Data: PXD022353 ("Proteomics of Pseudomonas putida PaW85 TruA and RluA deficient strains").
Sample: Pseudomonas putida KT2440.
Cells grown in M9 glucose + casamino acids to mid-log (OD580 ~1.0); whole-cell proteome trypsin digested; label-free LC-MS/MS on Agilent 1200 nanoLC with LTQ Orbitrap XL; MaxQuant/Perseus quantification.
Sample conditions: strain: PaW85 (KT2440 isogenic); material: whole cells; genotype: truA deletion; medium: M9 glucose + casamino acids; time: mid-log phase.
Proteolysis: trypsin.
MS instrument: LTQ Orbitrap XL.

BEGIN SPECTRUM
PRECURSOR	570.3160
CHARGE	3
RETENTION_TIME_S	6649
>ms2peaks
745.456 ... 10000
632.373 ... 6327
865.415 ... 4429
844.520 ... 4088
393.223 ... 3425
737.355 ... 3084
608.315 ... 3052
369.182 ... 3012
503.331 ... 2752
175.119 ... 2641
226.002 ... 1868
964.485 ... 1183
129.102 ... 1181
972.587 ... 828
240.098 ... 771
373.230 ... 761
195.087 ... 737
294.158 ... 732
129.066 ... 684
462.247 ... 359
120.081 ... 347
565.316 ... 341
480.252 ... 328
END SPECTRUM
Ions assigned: y6 745.456, y5 632.373, b8 865.415, y7 844.520, b4 393.223, b7 737.355, b6 608.315, b7^2 369.182, y4 503.331, y1 175.119, b9 964.485, y8 972.587, y6^2 373.230, b2 195.087, b3 294.158, b5-18 462.247, b5 480.252
Peptide call: HGVVSQEQVLESLKR - 99%
Chemical formula: C73H125N23O24
Calculated monoisotopic mass: 1707.9268 Da
Matched intensity: 90%
Cleavages seen: 11 of 14
Source protein: Malate synthase G (glcB, Q88QX8)
Protein positions: 648-662
Observed mass: 1707.926 Da
Order not fixed by the main ion series: H1-G2, S12-K14